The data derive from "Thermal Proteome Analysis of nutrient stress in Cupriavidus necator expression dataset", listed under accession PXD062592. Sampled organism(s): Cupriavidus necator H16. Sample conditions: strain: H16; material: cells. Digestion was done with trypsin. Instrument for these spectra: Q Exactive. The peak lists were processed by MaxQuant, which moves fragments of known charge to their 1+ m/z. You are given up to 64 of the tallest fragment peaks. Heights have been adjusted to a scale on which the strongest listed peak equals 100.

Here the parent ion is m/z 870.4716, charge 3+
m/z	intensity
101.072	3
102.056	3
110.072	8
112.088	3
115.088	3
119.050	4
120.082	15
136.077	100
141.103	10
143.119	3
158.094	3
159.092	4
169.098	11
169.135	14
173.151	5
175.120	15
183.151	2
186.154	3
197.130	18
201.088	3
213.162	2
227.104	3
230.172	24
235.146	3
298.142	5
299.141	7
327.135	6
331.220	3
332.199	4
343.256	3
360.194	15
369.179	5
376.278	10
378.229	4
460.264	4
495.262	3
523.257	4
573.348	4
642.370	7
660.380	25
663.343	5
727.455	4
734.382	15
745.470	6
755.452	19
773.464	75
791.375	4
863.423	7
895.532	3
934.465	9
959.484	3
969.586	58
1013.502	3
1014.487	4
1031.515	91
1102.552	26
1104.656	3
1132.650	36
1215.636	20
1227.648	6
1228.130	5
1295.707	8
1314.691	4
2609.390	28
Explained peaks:
mz,ion
102.056,E immonium
112.088,R-NH3 immonium
136.077,Y immonium
141.103,int(AP-CO)
158.094,y1-NH3
169.098,int(AP)
169.135,int(PV-CO)
175.120,y1
197.130,int(PV)
201.088,int(AE)
213.162,int(VI)
230.172,cleaved tag
298.142,int(PAE)
299.141,int(YY-CO)
327.135,int(YY)
331.220,b1
360.194,int(PVY)
369.179,int(APAE)
460.264,b2
523.257,int(PVYY)
573.348,b3
642.370,b4-H2O
660.380,b4
663.343,y6
734.382,y7
745.470,a5
755.452,b5-H2O
773.464,b5
863.423,y8
934.465,y9
969.586,b7
1013.502,y10-H2O
1014.487,y10-NH3
1031.515,y10
1102.552,y11
1104.656,a8
1132.650,b8
1215.636,y12
1295.707,b9
Best candidate: [TMT6plex]-TELSIPVYYVIAPAEASSNLSR
Assignment confidence: very high
PTMs: a TMT 6/10/11-plex tag on the N-terminus
Molecular formula: C115[13C]4H190N27[15N]O37
Precursor mass error: -0.8 ppm
Bonds covered: 16 of 21
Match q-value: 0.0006
Protein: Glutamyl-tRNA(Gln) amidotransferase subunit A (gatA, Q0KFF8)
Position in protein: 316-337
Neutral mass: 2608.393 Da
Order taken from the database: P6-V7, S17-S21